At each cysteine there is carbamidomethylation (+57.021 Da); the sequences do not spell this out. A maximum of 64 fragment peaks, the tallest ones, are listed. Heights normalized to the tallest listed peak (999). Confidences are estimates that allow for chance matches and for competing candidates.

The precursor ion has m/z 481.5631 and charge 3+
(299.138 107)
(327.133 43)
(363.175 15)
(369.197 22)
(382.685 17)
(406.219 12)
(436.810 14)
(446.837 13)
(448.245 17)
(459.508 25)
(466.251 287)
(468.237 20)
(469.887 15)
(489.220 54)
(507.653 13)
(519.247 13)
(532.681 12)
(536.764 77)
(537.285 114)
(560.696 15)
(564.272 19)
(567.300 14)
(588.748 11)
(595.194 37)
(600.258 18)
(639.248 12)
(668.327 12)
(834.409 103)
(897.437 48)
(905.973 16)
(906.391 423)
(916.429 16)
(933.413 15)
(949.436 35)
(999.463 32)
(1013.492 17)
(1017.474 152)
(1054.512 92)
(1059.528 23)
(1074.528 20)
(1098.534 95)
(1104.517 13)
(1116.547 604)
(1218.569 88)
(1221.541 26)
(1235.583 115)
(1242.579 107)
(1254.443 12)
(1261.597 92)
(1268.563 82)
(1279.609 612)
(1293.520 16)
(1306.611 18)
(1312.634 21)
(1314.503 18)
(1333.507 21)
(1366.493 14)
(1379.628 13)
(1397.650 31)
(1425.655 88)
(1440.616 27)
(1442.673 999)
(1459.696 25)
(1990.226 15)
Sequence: YYVTIIDAPGHR with a calcium ion in place of two protons (+37.947 Da); the site is not settled
Assignment confidence: 90%
Annotation:
a2+	299.138
b2+	327.133
internal-APGH	363.175
y3+	369.197
y4+	466.251
y5+	537.285
b7+	906.391
y8+	916.429
y9-H2O+	999.463
y9+	1017.474
y10-H2O+	1098.534
y10+	1116.547
y11-H2O+	1261.597
b11+	1268.563
y11+	1279.609
precursor+	1442.673

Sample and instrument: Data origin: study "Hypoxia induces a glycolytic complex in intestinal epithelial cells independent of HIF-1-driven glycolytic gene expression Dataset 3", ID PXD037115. The origin of the sample is Homo sapiens. The study asks how hypoxia promotes glycolysis beyond HIF-1-driven transcription of glycolytic enzymes. Rate-limiting glycolytic enzymes were immunoprecipitated from Caco-2 intestinal epithelial cells kept in normoxia or hypoxia (1% O2), and their interactomes were analysed by mass spectrometry. Conditions of this sample: strain: Caco-2; material: cells. Proteolysis: trypsin. Instrument of acquisition: Q Exactive. The software merged each recognised isotope cluster into one peak at charge 1.